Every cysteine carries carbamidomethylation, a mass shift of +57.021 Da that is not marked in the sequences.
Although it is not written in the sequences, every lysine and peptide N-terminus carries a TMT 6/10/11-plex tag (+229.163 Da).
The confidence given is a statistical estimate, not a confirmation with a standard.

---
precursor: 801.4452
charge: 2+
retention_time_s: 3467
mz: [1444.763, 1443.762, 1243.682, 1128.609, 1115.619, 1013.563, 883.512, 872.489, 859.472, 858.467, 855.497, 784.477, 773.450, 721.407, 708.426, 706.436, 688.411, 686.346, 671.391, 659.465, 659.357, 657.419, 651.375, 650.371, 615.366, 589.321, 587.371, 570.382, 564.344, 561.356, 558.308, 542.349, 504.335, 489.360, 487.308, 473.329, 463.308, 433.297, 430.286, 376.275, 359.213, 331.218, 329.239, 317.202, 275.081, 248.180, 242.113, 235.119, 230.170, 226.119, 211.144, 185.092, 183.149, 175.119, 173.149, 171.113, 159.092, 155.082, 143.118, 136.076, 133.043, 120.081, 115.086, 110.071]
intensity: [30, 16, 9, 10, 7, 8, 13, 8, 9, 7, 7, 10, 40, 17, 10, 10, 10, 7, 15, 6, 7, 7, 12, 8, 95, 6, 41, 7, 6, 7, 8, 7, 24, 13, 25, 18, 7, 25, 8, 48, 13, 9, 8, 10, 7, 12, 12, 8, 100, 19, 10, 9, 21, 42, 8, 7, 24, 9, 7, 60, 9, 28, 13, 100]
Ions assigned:
175.119,y1
1115.619,y9
1243.682,y10
359.213,b1
558.308,b3
671.391,b4
784.477,b5
1128.609,b8
331.218,a1
159.092,imm(W)
230.170,intact tag
Possible identities: {"EQALLSQELWR": 0.90}
PTMs: only the fixed ones
Molecular formula: C69[13C]4H117N18[15N]O21
Precursor error: -1.1 ppm
Bond coverage: 7 of 10
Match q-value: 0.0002
Taxon: Mus musculus
Precursor neutral mass: 1600.876 Da
Order not shown by the fragments: S6-E8, L9-W10

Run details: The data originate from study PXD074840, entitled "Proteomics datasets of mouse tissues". The material is from Mus musculus. Sample details: strain: C57BL/6N; sex: male and female mixed in TMT set. The digestion used trypsin. Precursors were fragmented using HCD; instrument: Orbitrap Exploris 240.